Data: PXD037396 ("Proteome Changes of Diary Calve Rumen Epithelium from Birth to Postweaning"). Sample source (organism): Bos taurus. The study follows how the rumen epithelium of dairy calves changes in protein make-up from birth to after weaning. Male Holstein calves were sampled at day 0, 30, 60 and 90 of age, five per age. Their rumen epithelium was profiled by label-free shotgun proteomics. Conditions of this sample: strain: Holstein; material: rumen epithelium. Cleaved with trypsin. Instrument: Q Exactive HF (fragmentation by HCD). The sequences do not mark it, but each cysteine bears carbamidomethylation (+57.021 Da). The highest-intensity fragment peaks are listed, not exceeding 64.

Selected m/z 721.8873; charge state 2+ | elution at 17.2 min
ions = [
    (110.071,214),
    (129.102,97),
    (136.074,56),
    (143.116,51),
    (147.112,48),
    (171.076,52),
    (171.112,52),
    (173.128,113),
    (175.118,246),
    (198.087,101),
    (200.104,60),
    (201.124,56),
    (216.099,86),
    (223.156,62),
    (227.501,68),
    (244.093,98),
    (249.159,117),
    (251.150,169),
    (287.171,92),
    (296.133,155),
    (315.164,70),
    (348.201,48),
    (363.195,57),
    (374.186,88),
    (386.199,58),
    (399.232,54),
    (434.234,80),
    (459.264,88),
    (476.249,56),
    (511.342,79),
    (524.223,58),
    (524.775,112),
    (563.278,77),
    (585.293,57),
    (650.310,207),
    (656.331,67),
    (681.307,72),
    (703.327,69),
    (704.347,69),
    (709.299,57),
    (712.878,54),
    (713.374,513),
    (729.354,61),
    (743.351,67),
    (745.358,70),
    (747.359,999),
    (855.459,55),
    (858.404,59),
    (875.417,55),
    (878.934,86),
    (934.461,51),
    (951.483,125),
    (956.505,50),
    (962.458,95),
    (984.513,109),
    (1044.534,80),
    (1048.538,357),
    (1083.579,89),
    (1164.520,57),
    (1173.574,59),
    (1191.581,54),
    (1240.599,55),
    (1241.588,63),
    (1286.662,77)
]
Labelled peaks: y(1) +R = 175.118; y(4) +VQG = 459.264; y(9) = 1044.534; y(10) +E = 1173.574; y(11) +L = 1286.662; b(3) +RLE = 399.232; b(7) = 855.459; b(8) +E = 984.513; b(9) +V = 1083.579; a(8) = 956.505; precursor-H2O²⁺ = 712.878; precursor-NH3²⁺ = 713.374
What it could be:
* RLESQLQEVQGR	99%
Theoretical neutral mass: 1441.7637 Da
Cleavages seen: 7 of 11
Protein's organism: Bos taurus
Stretches of unproven order: S4-Q7, Q10-G11